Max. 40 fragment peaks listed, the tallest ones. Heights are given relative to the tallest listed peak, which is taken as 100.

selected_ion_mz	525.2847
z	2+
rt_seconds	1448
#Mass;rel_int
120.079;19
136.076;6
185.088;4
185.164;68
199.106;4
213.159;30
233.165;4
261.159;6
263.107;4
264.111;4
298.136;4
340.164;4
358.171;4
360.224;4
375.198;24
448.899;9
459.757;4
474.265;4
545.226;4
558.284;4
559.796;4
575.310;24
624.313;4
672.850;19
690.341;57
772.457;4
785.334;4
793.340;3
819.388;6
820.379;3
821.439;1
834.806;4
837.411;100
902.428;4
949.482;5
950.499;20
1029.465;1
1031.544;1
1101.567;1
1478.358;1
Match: VLFDTVNNK
Probability: 99%
Alternative assignments: none
Calculated monoisotopic mass: 1048.5553 Da
Backbone bonds with an ion: 7 of 8
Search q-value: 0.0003
Observed mass: 1048.555 Da
Residues whose order the peaks leave open: N8-K9
Peak assignments: 120.079 [imm F], 185.164 [a2], 213.159 [b2], 261.159 [y2], 358.171 [y3-NH3], 360.224 [b3], 375.198 [y3], 474.265 [y4], 558.284 [b5-H2O], 575.310 [y5], 690.341 [y6], 819.388 [y7-H2O], 820.379 [y7-NH3], 837.411 [y7], 950.499 [y8]

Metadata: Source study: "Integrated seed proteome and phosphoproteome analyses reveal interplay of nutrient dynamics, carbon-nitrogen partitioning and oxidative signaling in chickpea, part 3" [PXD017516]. The sample originates from Cicer arietinum. Protein cleavage by trypsin. The measurements were made on TripleTOF 6600.